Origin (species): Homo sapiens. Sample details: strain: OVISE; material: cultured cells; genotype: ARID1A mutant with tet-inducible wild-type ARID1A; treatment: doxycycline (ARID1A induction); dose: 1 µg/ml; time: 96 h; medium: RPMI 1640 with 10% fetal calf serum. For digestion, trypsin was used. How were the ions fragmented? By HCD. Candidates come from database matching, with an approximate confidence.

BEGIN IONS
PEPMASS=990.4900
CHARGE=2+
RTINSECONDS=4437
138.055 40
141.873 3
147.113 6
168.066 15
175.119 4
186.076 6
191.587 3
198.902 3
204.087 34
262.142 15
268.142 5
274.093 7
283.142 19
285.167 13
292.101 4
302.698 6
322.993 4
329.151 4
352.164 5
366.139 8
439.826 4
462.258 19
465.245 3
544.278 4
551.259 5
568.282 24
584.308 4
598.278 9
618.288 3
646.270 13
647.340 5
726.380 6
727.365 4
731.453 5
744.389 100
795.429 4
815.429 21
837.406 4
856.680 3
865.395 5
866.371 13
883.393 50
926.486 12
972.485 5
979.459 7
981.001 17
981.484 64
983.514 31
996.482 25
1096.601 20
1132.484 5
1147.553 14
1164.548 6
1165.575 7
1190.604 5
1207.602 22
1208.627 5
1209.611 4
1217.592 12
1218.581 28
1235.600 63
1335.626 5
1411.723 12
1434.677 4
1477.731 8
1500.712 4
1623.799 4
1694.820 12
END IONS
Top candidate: QRPADAEDLPAAPGQSIDK isolated at M+1
Assignment confidence: good
Mods: none | Formula: C83H135N25O31 | Monoisotopic mass: 1977.9756 Da | Bonds covered: 10 of 18 | From protein: eEF1A lysine and N-terminal methyltransferase (METTL13, Q8N6R0) | Neutral mass: 1978.965 Da (M+1 peak)
Peak labels: y7 = 744.39, precursor-17^2 = 981.48, b12 = 1235.60, b8 = 883.39, y10 = 983.51, b12-17 = 1218.58, b9 = 996.48, b5 = 568.28, a12 = 1207.60, y8 = 815.43, y11 = 1096.60, int. PGQ = 283.14, y4 = 462.26, precursor-18^2 = 981.00, y2 = 262.14, b11-17 = 1147.55, b2 = 285.17, b8-17 = 866.37, y17 = 1694.82, y14 = 1411.72, b12-18 = 1217.59, b9-17 = 979.46, y1 = 147.11, y7-18 = 726.38, b11 = 1164.55, b8-18 = 865.40, y6 = 647.34, b2-17 = 268.14, b5-17 = 551.26, y7-17 = 727.37, b15-17 = 1500.71